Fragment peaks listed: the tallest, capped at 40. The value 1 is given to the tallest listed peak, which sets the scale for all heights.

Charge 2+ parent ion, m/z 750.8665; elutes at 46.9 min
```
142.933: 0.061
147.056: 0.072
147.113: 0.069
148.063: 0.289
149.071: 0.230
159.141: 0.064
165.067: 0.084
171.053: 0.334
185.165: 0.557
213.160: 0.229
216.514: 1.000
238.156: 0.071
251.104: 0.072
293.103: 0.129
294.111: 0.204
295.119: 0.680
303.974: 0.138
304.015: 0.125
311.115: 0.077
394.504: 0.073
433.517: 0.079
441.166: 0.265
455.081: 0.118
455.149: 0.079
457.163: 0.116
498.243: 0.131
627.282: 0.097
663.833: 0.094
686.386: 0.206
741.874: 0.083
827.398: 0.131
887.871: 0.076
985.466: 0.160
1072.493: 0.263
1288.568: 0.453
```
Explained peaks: 147.113 = y1 +K, 498.243 = y4 +YMG, 627.282 = y5 +E, 827.398 = y7 +TV, 985.466 = y9 +SA, 1072.493 = y10 +S, 1288.568 = y12 +SE, 213.160 = b2 +LV, 185.165 = a2
Suggested sequence: LVSESSATVEYMGK (0.99)
Chemical formula: C64H105N15O24S | Calculated monoisotopic mass: 1499.7178 Da | Precursor error: +0.5 ppm | Matched intensity: 30% | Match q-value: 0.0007 | From protein: Cytochrome c oxidase subunit 7A2-like, mitochondrial (cox7a2l, Q7SXI1) | Protein positions: 45-58 | Organism: Danio rerio | Neutral mass: 1499.718 Da | Order not fixed by the main ion series: L1-V2, S3-E4, S6-A7, T8-V9, Y11-G13

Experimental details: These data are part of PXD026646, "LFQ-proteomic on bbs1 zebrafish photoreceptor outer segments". This one is from Danio rerio. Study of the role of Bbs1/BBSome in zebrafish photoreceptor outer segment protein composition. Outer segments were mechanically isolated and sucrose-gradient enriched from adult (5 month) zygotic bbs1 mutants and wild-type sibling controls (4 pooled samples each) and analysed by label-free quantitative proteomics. Experimental condition: material: photoreceptor outer segments (retina); genotype: wild type sibling; time: adult, 5 months; extract: sucrose gradient enriched outer segments. The sample was digested using trypsin. Which instrument and fragmentation? Q Exactive HF and HCD.